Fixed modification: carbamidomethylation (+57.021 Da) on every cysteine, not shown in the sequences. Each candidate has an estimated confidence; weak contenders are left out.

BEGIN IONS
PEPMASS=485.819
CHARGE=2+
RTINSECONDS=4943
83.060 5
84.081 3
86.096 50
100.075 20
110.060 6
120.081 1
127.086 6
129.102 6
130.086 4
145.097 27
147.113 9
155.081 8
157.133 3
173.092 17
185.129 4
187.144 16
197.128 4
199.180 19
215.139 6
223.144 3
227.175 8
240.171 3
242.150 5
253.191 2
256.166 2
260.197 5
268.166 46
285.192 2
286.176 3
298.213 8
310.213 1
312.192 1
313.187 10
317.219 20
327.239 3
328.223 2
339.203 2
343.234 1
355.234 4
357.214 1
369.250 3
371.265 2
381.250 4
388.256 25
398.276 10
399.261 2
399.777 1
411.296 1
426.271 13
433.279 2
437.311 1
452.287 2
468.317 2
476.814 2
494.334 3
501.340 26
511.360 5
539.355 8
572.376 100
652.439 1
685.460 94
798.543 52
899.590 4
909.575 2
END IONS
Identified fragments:
572.376  y6
685.460  y7
798.543  y8
86.096  imm(L/I)
268.166  b3-H2O
145.097  a2
501.340  y5
388.256  y4
317.219  y3
199.180  int. LL-CO
173.092  b2
187.144  int. TL-CO
313.187  int. ALAG
147.113  y1
155.081  b2-H2O
227.175  int. LL
298.213  int. LLA
129.102  y1-H2O
215.139  int. TL
260.197  y2
242.150  int. LAG
130.086  y1-NH3
381.250  b4-H2O
185.129  int. LA
899.590  y9
197.128  int. TL-H2O
355.234  int. LAGL
157.133  int. LA-CO
369.250  int. LALA
84.081  imm(K-NH3)
286.176  b3
476.814  precursor-H2O++
399.261  b4
371.265  a4
452.287  b5-H2O
256.166  int. ALA
328.223  int. TLL
399.777  y8++
310.213  int. TLL-H2O
343.234  y7++
411.296  int. LLAL
Top candidate: ATLLALAGLK
Match confidence: 0.99
Alternatives: none close
Theoretical neutral mass: 969.6223 Da | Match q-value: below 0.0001 | Order taken from the database: none

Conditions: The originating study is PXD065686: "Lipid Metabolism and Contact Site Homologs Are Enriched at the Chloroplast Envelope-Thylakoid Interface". Organism of origin: Lathyrus oleraceus. Digested with trypsin. Data were collected on Orbitrap Eclipse.